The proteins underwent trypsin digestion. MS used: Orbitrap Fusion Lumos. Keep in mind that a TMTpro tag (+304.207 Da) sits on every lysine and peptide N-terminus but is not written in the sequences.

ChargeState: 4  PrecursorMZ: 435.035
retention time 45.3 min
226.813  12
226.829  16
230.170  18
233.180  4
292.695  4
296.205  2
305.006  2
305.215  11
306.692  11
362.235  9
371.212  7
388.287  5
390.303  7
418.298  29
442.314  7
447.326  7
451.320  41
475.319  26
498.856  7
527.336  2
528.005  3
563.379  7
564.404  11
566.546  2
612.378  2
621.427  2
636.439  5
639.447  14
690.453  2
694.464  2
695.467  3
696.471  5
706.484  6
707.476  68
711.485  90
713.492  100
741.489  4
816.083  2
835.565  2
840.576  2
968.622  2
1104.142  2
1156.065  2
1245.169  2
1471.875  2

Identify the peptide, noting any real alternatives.
GLHEIKK 99%

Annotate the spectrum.
451.32 y1+, 442.31 y2++, 498.86 y3++, 563.38 y4++, 362.24 b1+, 475.32 b2+, 612.38 b3+, 306.69 b3++, 371.21 b4++, 447.33 a2+, 305.22 intact tag

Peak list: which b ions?
b1, b2, b3 and b4.

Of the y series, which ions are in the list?
y1, y2, y3 and y4.

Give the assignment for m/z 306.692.
At m/z 306.692 the ion is b3++, which denotes the first 3 residues (GLH), charge 2+.